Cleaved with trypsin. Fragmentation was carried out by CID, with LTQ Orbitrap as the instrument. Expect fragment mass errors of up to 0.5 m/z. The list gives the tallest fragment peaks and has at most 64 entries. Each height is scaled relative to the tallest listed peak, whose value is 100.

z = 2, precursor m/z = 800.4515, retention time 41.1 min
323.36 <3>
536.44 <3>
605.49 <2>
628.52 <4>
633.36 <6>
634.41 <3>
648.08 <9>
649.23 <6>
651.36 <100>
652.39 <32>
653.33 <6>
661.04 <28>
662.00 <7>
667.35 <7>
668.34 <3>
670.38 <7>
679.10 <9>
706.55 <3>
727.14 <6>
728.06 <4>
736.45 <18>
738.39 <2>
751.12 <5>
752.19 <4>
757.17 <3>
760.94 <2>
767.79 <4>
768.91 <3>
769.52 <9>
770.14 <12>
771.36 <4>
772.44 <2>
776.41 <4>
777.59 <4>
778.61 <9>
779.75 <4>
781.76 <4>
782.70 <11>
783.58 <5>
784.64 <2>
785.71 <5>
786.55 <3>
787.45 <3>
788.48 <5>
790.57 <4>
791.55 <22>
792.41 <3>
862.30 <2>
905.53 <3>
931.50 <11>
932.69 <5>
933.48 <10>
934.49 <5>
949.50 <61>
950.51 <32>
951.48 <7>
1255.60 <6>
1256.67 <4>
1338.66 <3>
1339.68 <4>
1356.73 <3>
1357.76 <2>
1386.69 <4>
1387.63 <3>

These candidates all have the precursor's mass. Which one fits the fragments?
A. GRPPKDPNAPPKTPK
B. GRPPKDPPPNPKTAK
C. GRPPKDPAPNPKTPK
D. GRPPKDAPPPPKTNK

A, namely GRPPKDPNAPPKTPK. b and y ions matched: 13 for A, 5 for B, 10 for C and 8 for D.

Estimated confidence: 99%
Peaks accounted for:
667.35: y(6)
738.39: y(7)
949.50: y(9)
1386.69: y(13)
651.36: b(6)
862.30: b(8)
933.48: b(9)
1255.60: b(12)
1356.73: b(13)
679.10: b(13)²⁺
931.50: y(9)-H2O
633.36: b(6)-H2O
1338.66: b(13)-H2O
1339.68: b(13)-NH3
791.55: prec-H2O²⁺
652.39: b(6) M+1
668.34: y(6) M+1
932.69: y(9)-H2O M+1
934.49: b(9) M+1
950.51: y(9) M+1
1256.67: b(12) M+1
1357.76: b(13) M+1
1387.63: y(13) M+1